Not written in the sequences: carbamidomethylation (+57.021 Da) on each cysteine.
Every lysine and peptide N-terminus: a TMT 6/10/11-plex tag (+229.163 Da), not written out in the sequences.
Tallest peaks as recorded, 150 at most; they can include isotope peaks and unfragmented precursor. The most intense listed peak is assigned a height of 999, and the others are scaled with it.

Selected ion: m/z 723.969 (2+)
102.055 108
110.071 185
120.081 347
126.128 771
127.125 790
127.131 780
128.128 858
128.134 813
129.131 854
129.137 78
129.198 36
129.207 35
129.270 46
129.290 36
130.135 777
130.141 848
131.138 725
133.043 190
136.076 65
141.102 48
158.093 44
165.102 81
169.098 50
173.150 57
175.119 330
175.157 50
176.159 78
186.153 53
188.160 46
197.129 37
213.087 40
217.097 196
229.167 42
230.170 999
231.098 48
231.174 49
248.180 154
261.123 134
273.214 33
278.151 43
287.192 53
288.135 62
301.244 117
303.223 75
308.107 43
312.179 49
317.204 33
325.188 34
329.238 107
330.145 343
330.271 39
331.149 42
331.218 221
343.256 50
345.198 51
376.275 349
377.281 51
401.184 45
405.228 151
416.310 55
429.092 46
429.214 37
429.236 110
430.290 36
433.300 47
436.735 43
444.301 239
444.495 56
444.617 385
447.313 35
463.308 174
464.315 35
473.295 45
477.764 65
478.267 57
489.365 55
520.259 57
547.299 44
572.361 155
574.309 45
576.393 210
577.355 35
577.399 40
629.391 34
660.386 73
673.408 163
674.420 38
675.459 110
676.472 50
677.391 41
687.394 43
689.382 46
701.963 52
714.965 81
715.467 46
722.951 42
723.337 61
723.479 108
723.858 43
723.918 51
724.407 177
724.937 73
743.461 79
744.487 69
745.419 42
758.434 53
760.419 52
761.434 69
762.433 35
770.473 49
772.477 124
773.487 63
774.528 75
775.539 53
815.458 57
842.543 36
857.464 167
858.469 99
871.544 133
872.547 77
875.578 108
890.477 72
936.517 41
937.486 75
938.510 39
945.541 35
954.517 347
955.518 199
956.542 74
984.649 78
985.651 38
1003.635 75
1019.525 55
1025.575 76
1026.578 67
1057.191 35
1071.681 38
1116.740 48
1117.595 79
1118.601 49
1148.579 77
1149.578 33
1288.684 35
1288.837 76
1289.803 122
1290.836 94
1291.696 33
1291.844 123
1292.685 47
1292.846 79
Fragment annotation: 376.275 y1, 463.308 y2, 576.393 y3, 675.459 y4, 774.528 y5, 875.578 y6, 1003.635 y7, 331.218 b1, 444.301 b2, 572.361 b3, 673.408 b4, 772.477 b5, 871.544 b6, 303.223 a1, 416.310 a2, 744.487 a5, 714.965 precursor-H2O++, 230.170 tag ion, 126.128 tag reporter, 127.125 tag reporter, 127.131 tag reporter, 128.128 tag reporter, 128.134 tag reporter, 129.131 tag reporter, 129.137 tag reporter, 130.135 tag reporter, 130.141 tag reporter, 131.138 tag reporter, 231.174 tag ion iso1, 377.281 y1 iso1, 464.315 y2 iso1, 577.399 y3 iso1, 715.467 precursor-H2O++ iso1, 773.487 b5 iso1, 872.547 b6 iso1
Assignment: TLQTVVLSK (prob. 99%)
Modified residues: only the fixed ones
Calculated monoisotopic mass: 1445.9223 Da
Bonds covered: 8 of 8
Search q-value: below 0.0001
Species: Rattus norvegicus
Measured neutral mass: 1445.923 Da

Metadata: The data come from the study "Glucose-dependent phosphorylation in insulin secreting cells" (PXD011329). Species of origin: Rattus norvegicus. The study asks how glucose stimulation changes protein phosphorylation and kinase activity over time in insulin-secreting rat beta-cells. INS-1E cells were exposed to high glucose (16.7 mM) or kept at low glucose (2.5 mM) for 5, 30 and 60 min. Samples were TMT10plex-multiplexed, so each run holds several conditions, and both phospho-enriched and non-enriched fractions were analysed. The sample: strain: INS-1E; material: cell lysate; medium: Krebs-Ringer bicarbonate HEPES buffer; multiplexed conditions: high glucose 16.7 mM and low glucose 2.5 mM at 5, 30 and 60 min. Enzymatic digestion was performed using trypsin. The mass spectrometer was LTQ Orbitrap Elite.